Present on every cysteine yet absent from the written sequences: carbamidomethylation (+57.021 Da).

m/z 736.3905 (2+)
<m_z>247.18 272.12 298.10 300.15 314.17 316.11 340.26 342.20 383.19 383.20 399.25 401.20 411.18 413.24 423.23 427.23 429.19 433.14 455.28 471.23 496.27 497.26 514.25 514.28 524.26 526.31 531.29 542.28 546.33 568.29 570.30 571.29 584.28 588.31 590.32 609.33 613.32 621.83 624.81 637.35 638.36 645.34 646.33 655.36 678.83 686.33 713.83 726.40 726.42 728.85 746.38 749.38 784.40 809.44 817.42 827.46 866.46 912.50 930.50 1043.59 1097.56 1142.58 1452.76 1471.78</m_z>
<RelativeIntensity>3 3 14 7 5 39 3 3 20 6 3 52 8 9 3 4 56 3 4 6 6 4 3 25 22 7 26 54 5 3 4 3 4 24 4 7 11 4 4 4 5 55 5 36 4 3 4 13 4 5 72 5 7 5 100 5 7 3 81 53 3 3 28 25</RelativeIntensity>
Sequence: EADIILATGGPGMVK
Confidence: 70%
Not ruled out: EADLILATGGPGMVK (prob. 25%)
The I/L forms fit the peaks equally well.
Measured neutral mass: 1470.766 Da
Assignments (best match):
b3-H2O	298.10
int(ADI)	300.15
b3	316.11
int(IIL)	340.26
a4	401.20
b4-H2O	411.18
int(ADII)	413.24
b4	429.19
a5	514.28
b5-H2O	524.26
y5	531.29
b5	542.28
y6-NH3	571.29
y6	588.31
b6-H2O	637.35
y7	645.34
b6	655.36
b7	726.40
y8	746.38
b8-H2O	809.44
y9	817.42
b8	827.46
b9-H2O	866.46
y10-H2O	912.50
y10	930.50
y11	1043.59
p	1471.78

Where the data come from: The enzyme used for digestion was trypsin.